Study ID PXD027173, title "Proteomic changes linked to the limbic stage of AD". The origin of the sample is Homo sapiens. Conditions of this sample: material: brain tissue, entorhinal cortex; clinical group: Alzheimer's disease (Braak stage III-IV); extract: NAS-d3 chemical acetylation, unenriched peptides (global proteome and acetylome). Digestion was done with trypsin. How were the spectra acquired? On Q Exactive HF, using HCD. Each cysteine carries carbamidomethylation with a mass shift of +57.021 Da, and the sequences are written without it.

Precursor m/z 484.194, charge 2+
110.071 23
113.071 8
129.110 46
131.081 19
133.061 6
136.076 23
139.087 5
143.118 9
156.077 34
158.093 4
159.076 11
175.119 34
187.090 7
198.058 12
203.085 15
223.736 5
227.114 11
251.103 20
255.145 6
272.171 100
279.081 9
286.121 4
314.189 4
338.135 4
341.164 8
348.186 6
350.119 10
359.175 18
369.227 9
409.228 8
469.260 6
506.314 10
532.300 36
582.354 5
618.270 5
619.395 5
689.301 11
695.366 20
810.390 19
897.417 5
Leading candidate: M[Oxidation]MAACDPR
P(correct): 70%
Lower-ranked matches: MM[Oxidation]AACDPR [30%]
Fragment ions (first sequence): 175.119 [y1+], 272.171 [y2+], 618.270 [y5+], 689.301 [y6+], 279.081 [b2+], 350.119 [b3+], 158.093 [y1-NH3+], 255.145 [y2-NH3+], 286.121 [b3-CH4SO+]